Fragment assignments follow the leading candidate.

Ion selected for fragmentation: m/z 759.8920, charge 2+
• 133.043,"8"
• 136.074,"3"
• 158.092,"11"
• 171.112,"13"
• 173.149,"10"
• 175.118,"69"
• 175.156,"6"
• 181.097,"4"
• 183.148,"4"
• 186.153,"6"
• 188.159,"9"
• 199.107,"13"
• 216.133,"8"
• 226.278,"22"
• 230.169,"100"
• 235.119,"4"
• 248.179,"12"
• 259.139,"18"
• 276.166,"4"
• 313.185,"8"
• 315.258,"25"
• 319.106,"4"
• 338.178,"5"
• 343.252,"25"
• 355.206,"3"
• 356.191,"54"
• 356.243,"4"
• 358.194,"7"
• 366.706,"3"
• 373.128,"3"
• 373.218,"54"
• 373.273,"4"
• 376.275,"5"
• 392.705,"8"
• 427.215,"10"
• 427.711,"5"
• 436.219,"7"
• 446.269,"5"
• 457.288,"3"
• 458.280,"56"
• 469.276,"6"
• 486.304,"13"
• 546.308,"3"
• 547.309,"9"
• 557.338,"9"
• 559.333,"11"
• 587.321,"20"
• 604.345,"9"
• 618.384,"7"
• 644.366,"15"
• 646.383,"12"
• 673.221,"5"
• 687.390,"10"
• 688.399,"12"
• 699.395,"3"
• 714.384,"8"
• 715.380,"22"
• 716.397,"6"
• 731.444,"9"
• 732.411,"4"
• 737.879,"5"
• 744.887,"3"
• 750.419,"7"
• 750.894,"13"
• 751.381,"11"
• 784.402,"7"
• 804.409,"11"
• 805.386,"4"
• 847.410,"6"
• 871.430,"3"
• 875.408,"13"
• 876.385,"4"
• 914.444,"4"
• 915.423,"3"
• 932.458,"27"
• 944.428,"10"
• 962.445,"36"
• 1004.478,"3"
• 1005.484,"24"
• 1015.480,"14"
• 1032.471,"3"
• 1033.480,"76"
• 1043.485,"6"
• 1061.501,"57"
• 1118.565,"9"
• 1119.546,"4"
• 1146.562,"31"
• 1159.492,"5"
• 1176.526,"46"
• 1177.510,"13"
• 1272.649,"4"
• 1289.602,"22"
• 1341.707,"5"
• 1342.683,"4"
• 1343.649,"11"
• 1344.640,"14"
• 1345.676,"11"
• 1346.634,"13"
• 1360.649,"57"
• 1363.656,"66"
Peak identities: 175.118 y1 +R; 276.166 y2 +T; 373.218 y3 +P; 486.304 y4 +I; 557.338 y5 +A; 644.366 y6 +S; 932.458 y8 +QC[Carbamidomethyl]; 1061.501 y9 +E; 1176.526 y10 +D; 343.252 b1 +[TMT6plex]-L; 458.280 b2 +D; 587.321 b3 +E; 715.380 b4 +Q; 875.408 b5 +C[Carbamidomethyl]; 962.445 b6 +S; 1033.480 b7 +A; 1146.562 b8 +I; 158.092 y1-NH3; 259.139 y2-NH3; 355.206 y3-H2O; 356.191 y3-NH3; 469.276 y4-NH3; 914.444 y8-H2O; 915.423 y8-NH3; 1043.485 y9-H2O; 1159.492 y10-NH3; 944.428 b6-H2O; 315.258 a1; 847.410 a5; 1005.484 a7; 1118.565 a8; 751.381 precursor-NH3 2+; 171.112 internal PT-CO; 181.097 internal PT-H2O; 199.107 internal PT; 319.106 internal C[Carbamidomethyl]SA; 133.043 imm(C(cam)); 230.169 intact tag
Peptide matches:
* [TMT6plex]-LDEQC[Carbamidomethyl]SAIPTR - 0.99
PTMs: a TMT 6/10/11-plex tag on the N-terminus and carbamidomethylation on C5 | Precursor error: -1.1 ppm | Bond coverage: 10 of 10 | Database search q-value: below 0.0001 | Protein match: Anaphase-promoting complex subunit 4 (ANAPC4, Q9UJX5) | Location: 693-703 | Taxon: Homo sapiens | Measured neutral mass: 1517.769 Da | Residues whose order the peaks leave open: none

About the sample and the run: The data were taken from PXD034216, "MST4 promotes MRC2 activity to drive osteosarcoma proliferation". Species sampled: Homo sapiens. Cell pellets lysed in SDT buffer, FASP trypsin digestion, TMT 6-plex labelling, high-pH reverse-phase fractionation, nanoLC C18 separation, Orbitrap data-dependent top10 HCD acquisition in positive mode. Conditions of this sample: strain: SaOS-2; material: osteosarcoma cells; tmt mix: MST4 overexpression and empty vector control, three replicates each. Protease used: trypsin. Instrument: Orbitrap Fusion, HCD.